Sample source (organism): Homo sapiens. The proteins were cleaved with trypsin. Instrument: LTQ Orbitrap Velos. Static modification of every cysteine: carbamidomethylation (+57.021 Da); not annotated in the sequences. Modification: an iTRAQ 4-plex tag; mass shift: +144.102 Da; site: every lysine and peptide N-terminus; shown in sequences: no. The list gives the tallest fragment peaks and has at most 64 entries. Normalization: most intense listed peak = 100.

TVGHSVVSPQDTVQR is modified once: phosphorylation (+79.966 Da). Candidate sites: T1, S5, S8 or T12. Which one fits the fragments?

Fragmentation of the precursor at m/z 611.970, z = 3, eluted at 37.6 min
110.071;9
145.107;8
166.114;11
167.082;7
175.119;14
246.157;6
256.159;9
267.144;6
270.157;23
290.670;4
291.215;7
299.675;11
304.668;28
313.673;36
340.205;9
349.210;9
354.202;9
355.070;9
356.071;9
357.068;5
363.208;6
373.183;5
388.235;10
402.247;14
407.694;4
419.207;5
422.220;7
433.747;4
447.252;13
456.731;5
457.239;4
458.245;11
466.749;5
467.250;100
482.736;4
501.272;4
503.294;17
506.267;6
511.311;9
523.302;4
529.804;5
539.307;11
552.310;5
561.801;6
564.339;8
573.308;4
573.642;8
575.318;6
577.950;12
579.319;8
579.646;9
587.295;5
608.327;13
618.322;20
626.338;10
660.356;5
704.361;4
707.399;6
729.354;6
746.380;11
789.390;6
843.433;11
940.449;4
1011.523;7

S8 carries the modification: TVGHSVVS[Phospho]PQDTVQR. It is S8, and not S5, that fits b5++ at 313.673, b6++ at 363.208 and b5 at 626.338. Ion(s) y4 at 503.294, y5 at 618.322 and y7 at 843.433: match for S8, no match for T12. Looking at b4++ at 270.157, b5++ at 313.673 and b4 at 539.307, the match is with S8, not with T1.

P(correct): 0.99
What each peak is: 313.673: b5++ | 304.668: b5-H2O++ | 270.157: b4++ | 618.322: y5 | 503.294: y4 | 175.119: y1 | 402.247: b3 | 608.327: b5-H2O | 447.252: b8-H3PO4++ | 539.307: b4 | 843.433: y7 | 746.380: y6 | 626.338: b5 | 354.202: b6-H2O++ | 110.071: imm. H | 511.311: a4 | 145.107: tag ion | 1011.523: y9-H3PO4 | 422.220: y7++ | 707.399: b6-H2O | 363.208: b6++ | 729.354: y6-NH3 | 506.267: y9-H3PO4++ | 246.157: b1 | 456.731: y8-H3PO4++ | 457.239: y8-H3PO4++ M+1